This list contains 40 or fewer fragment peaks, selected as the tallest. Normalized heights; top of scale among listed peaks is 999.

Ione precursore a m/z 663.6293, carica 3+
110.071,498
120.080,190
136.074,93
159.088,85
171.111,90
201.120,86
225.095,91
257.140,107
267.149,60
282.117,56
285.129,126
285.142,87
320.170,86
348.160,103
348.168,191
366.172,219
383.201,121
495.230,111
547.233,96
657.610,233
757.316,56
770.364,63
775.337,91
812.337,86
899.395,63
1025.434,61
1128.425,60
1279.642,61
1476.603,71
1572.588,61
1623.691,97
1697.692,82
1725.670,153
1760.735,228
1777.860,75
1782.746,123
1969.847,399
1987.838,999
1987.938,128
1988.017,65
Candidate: EVHFFDWEEHYSHGLG (high, 90%)
Elemental formula: C93H117N23O27; Theoretical neutral mass: 1987.8489 Da; Explained intensity: 54%; Bond coverage: 7 of 15; From protein: Heparan sulfate glucosamine 3-O-sulfotransferase 1 (HS3ST1, O14792); Protein positions: 86-101; Stretches of unproven order: E1-V2, F5-D6, W7-E8, H10-S12, H13-G16
Peak assignments:
* 110.071 = imm(H)
* 120.080 = imm(F)
* 136.074 = imm(Y)
* 159.088 = imm(W)
* 171.111 = y(2)-H2O
* 201.120 = a(2)
* 225.095 = int(SH)
* 282.117 = int(SHG)
* 348.168 = b(3)-H2O
* 366.172 = b(3)
* 383.201 = y(4)
* 495.230 = b(4)-H2O
* 657.610 = precursor-H2O^3+
* 757.316 = b(6)-H2O
* 770.364 = y(7)
* 775.337 = b(6)
* 812.337 = y(13)^2+
* 899.395 = y(8)
* 1476.603 = y(12)
* 1623.691 = y(13)
* 1725.670 = b(13)-H2O
* 1760.735 = y(14)
* 1782.746 = b(14)-H2O

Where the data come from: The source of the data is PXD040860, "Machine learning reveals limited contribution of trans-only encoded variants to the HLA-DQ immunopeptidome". This one is from Homo sapiens. Sample conditions: run type: fraction series; strain: IHW09061; material: HLA-homozygous B lymphoblastoid cells; medium: RPMI with 15% fetal bovine serum and sodium pyruvate; extract: HLA-DQ-bound peptides (SPVL3 antibody affinity eluate); fraction: RP-HPLC fraction 23. Digestion: none; peptides measured without protease treatment. Data acquired on TripleTOF 5600.